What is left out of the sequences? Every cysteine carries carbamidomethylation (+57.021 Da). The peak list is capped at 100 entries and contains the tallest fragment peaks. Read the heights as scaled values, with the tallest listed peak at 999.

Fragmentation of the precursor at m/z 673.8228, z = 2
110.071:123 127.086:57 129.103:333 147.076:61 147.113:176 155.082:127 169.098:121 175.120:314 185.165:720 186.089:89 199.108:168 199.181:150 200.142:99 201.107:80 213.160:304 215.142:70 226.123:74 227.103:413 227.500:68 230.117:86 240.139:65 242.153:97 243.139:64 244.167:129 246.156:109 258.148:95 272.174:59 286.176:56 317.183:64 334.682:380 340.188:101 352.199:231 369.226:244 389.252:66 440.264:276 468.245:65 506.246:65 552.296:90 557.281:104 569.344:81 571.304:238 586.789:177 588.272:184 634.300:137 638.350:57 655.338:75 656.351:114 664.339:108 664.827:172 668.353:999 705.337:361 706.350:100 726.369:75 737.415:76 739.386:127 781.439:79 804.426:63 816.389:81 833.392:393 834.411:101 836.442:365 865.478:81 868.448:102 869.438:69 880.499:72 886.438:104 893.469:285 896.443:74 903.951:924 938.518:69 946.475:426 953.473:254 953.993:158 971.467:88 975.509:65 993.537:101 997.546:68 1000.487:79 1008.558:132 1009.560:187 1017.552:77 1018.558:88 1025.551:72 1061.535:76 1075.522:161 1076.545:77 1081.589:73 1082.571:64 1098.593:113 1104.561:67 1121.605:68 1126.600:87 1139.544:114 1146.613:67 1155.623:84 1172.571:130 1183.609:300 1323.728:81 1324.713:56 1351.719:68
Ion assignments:
y8 946.475
y7 833.392
y6 705.337
y1 175.120
y10^2 586.789
precursor-18^2 664.827
y9 1075.522
y5 634.300
y10 1172.571
y2 246.156
y4 506.246
a2 147.076
Possible sequences: {"SSPELQAQMEAR": "almost certain"}
Modifications: none; Elemental formula: C54H91N17O21S; Intensity explained: 16%; Species: Bos taurus; Cleavage: one end was not made by the enzyme; Stretches of unproven order: M9-E10

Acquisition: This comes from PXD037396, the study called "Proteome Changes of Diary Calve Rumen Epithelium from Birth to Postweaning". The sample was sourced from Bos taurus. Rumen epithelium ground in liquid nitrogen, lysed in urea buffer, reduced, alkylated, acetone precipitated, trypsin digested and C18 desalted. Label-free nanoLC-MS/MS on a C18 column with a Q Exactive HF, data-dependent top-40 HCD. Experimental condition: strain: Holstein; material: rumen epithelium. enzyme=trypsin. Spectra were acquired by HCD fragmentation; the instrument was Q Exactive HF.